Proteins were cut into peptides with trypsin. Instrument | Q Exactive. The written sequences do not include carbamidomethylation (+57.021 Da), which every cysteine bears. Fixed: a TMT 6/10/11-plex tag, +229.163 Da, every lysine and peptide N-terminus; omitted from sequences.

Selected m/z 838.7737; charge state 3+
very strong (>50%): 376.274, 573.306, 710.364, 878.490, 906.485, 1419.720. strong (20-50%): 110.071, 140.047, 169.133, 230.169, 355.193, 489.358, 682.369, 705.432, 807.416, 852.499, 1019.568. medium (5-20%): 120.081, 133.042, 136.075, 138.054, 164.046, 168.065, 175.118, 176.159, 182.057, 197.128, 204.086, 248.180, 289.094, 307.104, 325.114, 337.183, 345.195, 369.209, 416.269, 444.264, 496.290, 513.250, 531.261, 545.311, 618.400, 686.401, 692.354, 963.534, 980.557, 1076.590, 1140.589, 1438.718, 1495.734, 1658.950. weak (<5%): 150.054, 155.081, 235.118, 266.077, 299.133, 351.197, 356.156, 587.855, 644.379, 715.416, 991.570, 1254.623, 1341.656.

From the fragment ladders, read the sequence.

The precursor's neutral mass is 2513.299 Da, given m/z 838.7737 and charge 3+.

The y-ion series, read from the C-terminus, with a start of 19.018 (water plus a proton):
y1 376.274: +357.256 = K(+229.16)
y2 489.358: +113.084 = L/I
y3 618.400: +129.042 = E
y4 705.432: +87.032 = S
y5 852.499: +147.067 = F
y6 980.557: +128.058 = Q
y7 1140.589: +160.032 = C(+57.02)
y8 1254.623: +114.034 = N
y9 1341.656: +87.033 = S
y10 1438.718: +97.062 = P
y11 1495.734: +57.016 = G
From the final y ion to the whole peptide (MH+): 1018.57 = an open gap

b fragments, read from the N-terminus, starting with one proton (1.007):
b1 345.195: +344.188 = D with the terminal +229.16
b2 444.264: +99.069 = V
b3 573.306: +129.042 = E
b4 710.364: +137.058 = H
b5 807.416: +97.052 = P
b6 906.485: +99.069 = V
b7 1019.568: +113.083 = L/I
b8 1076.590: +57.022 = G

So the match is DVEHPVLGPSNCQFSEIK, and its mass works out to 2513.299 Da. The ladders do not distinguish L from I.

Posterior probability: 99%
Fragment ions: y1+ = 376.274 | y2+ = 489.358 | y3+ = 618.400 | y4+ = 705.432 | y5+ = 852.499 | y6+ = 980.557 | y7+ = 1140.589 | y8+ = 1254.623 | y9+ = 1341.656 | y10+ = 1438.718 | y11+ = 1495.734 | b1+ = 345.195 | b2+ = 444.264 | b3+ = 573.306 | b4+ = 710.364 | b5+ = 807.416 | b6+ = 906.485 | b7+ = 1019.568 | b8+ = 1076.590 | y6-NH3+ = 963.534 | b4-H2O+ = 692.354 | a2+ = 416.269 | a3+ = 545.311 | a4+ = 682.369 | a6+ = 878.490 | a7+ = 991.570 | int. GP = 155.081 | int. PV-CO = 169.133 | int. PV = 197.128 | int. HP = 235.118 | int. CQ = 289.094 | int. PSN = 299.133 | int. LGPS = 355.193 | int. GPSN = 356.156 | immonium H = 110.071 | immonium F = 120.081 | immonium C(cam) = 133.042 | cleaved tag = 230.169